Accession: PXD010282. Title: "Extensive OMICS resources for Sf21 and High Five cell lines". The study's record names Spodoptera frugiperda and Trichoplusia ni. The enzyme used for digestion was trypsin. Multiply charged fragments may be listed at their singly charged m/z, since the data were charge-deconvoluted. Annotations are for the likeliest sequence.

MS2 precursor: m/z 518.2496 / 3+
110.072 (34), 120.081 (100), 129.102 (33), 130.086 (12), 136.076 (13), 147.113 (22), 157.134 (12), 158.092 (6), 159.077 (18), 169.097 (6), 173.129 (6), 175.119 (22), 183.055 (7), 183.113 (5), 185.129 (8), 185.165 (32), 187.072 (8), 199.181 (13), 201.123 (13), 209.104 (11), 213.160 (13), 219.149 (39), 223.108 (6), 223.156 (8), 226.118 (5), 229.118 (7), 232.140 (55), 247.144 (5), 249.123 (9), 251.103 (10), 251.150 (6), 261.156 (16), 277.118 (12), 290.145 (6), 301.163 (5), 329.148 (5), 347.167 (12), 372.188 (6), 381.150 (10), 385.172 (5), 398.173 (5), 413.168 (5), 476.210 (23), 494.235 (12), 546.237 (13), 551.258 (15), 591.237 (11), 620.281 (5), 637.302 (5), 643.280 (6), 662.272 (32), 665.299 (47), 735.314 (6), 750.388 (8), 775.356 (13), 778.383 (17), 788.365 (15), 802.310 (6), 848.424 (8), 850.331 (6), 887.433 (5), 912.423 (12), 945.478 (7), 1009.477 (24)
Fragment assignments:
  175.119 y(1)+
  232.140 y(2)+
  347.167 y(3)+
  476.210 y(4)+
  591.237 y(5)+
  662.272 y(6)+
  775.356 y(7)+
  209.104 b(2)+
  381.150 b(4)+
  494.235 b(5)+
  551.258 b(6)+
  665.299 b(7)+
  778.383 b(8)+
  158.092 y(1)-NH3+
  945.478 b(10)-NH3+
  637.302 a(7)+
  750.388 a(8)+
  110.072 immonium H
Top candidate: HAGDLGNIIADEN[+0.9840]GR - 99%
Formula: C63H101N21O25; Calculated mass: 1551.7277 Da; Precursor mass error: -0.5 ppm; Intensity explained: 37%; Bond coverage: 12 of 14; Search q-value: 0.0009; Measured neutral mass: 1551.727 Da; Residues whose order the peaks leave open: H1-A2, G3-D4